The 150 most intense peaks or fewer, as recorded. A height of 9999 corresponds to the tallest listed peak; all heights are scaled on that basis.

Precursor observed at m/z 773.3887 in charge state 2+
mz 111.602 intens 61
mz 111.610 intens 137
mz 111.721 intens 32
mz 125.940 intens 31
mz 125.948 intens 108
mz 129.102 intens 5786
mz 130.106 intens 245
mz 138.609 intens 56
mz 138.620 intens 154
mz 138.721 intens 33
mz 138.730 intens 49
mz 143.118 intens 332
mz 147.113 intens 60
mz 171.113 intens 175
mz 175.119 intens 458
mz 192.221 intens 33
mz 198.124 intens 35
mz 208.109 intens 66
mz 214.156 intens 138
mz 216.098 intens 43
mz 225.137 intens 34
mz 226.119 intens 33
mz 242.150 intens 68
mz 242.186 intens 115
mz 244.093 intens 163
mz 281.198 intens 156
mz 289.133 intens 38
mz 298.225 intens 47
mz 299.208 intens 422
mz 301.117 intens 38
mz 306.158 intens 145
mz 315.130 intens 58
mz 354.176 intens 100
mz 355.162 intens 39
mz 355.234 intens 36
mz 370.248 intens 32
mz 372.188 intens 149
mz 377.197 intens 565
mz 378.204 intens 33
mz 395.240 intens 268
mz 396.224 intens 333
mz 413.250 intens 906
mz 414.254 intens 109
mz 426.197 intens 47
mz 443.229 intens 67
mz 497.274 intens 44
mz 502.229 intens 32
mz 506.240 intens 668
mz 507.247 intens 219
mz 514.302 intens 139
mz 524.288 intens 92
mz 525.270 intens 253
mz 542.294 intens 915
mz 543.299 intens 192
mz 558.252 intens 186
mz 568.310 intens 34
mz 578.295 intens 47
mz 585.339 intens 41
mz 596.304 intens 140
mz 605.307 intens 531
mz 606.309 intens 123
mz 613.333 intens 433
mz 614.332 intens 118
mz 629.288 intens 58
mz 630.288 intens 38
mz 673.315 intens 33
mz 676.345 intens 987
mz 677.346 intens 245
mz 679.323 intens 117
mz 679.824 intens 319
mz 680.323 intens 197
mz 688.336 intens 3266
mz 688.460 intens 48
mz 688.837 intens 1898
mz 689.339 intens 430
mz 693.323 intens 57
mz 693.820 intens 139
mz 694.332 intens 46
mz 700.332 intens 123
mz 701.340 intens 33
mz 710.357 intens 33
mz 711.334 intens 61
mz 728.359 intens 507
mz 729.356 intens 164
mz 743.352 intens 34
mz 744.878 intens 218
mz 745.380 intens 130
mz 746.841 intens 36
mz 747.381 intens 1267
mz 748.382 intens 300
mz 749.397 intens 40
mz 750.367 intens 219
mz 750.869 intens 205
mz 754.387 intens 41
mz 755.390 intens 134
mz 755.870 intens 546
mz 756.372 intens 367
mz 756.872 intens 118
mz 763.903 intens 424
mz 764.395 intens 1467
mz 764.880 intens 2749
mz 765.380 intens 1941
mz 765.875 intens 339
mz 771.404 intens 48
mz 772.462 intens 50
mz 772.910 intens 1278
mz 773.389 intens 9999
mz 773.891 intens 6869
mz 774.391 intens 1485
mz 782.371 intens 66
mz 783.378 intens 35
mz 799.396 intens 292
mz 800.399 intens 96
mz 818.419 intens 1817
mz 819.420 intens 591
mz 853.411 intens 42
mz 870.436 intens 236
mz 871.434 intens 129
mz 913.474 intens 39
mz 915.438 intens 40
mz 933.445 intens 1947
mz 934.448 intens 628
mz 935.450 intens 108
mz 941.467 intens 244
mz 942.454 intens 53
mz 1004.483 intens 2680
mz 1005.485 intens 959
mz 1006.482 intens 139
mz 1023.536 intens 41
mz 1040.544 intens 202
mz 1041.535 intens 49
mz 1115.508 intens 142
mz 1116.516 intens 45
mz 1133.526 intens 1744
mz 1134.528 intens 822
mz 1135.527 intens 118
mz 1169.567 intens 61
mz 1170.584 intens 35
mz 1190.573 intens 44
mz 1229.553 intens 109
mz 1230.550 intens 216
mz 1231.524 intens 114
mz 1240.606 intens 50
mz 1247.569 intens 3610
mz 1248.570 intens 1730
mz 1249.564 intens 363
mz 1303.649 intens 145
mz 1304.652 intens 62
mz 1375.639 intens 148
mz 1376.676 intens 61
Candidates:
  GLKNEADAAAVEAMR (0.99)
Molecular formula: C63H108N20O23S
Theoretical neutral mass: 1544.7617 Da
Precursor mass error: +0.7 ppm
Matched intensity: 81%
Backbone bonds with an ion: 14 of 14
Residues whose order the peaks leave open: none
Identified fragments: 773.389 prec(2+), 773.891 prec(2+) iso1, 1247.569 y12, 688.336 y13(2+), 764.880 prec-NH3(2+), 1004.483 y10, 933.445 y9, 765.380 prec-NH3(2+) iso1, 688.837 y13(2+) iso1, 818.419 y8, 1133.526 y11, 1248.570 y12 iso1, 774.391 prec(2+) iso2, 747.381 y7, 676.345 y6, 1005.485 y10 iso1, 542.294 b5, 413.250 b4, 1134.528 y11 iso1, 506.240 y4, 934.448 y9 iso1, 819.420 y8 iso1, 377.197 y3, 605.307 y5, 728.359 b7, 175.119 y1, 613.333 b6, 689.339 y13(2+) iso2, 299.208 b3, 1249.564 y12 iso2, 765.875 prec-NH3(2+) iso2, 396.224 b4-NH3, 143.118 a2, 679.824 y13-NH3(2+), 748.382 y7 iso1, 799.396 b8, 395.240 b4-H2O, 525.270 b5-NH3, 677.346 y6 iso1, 941.467 b10, 870.436 b9, 507.247 y4 iso1, 744.878 y14(2+), 1230.550 y12-NH3, 1040.544 b11, 680.323 y13-NH3(2+) iso1, 543.299 b5 iso1, 171.113 b2, 244.093 NE internal, 281.198 b3-H2O, 372.188 KNE internal, 306.158 y2, 1115.508 y11-H2O, 596.304 b6-NH3, 1006.482 y10 iso2, 514.302 a5, 745.380 y14(2+) iso1, 871.434 b9 iso1, 606.309 y5 iso1, 614.332 b6 iso1, 1135.527 y11 iso2, 242.186 LK internal, 1229.553 y12-H2O, 414.254 b4 iso1, 935.450 y9 iso2, 354.176 KNE-H2O internal, 800.399 b8 iso1, 524.288 b5-H2O, 242.150 AAV internal, 782.371 b8-NH3, 711.334 b7-NH3, 315.130 NEA internal, 1240.606 b13, 771.404 a8, 1116.516 y11-H2O iso1, 216.098 NE-CO internal, 853.411 b9-NH3, 585.339 a6, 915.438 y9-H2O, 913.474 a10, 289.133 y2-NH3, 783.378 b8-NH3 iso1, 378.204 y3 iso1

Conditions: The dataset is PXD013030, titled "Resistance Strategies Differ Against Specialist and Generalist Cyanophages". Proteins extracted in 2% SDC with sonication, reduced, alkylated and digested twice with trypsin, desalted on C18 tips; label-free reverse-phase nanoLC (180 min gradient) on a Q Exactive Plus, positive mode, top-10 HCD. Digestion: trypsin. Fragmented by HCD.